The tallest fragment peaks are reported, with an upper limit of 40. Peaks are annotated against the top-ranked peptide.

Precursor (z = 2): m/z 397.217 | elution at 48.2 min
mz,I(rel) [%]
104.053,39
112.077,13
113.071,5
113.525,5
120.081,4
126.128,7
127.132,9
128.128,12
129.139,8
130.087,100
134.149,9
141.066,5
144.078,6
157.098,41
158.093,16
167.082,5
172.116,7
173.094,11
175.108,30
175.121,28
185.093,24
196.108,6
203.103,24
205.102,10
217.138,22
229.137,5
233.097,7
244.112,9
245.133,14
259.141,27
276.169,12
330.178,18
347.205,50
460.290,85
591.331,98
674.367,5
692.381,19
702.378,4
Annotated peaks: 175.12 y1+ +R, 276.17 y2+ +T, 347.21 y3+ +A, 460.29 y4+ +L, 591.33 y5+ +M, 692.38 y6+ +T, 203.10 b2+ +TT, 158.09 y1-NH3+, 259.14 y2-NH3+, 330.18 y3-NH3+, 674.37 y6-H2O+, 185.09 b2-H2O+, 175.11 a2+, 173.09 int AT, 205.10 int TM-CO, 217.14 int ML-CO, 233.10 int TM, 245.13 int ML, 104.05 imm M
Sequences that fit:
1. TTMLATR (99%)
PTMs: none; Elemental formula: C32H60N10O11S; Theoretical neutral mass: 792.4164 Da; Intensity explained: 67%; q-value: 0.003; Observed mass: 792.419 Da; Termini: one end was not made by the enzyme; Order not fixed by the main ion series: none

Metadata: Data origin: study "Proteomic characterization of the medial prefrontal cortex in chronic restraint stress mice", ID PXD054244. Taxonomy: Mus musculus. Sample conditions: material: medial prefrontal cortex. The peptides come from proteins digested with trypsin. Instrument: Orbitrap Fusion Lumos.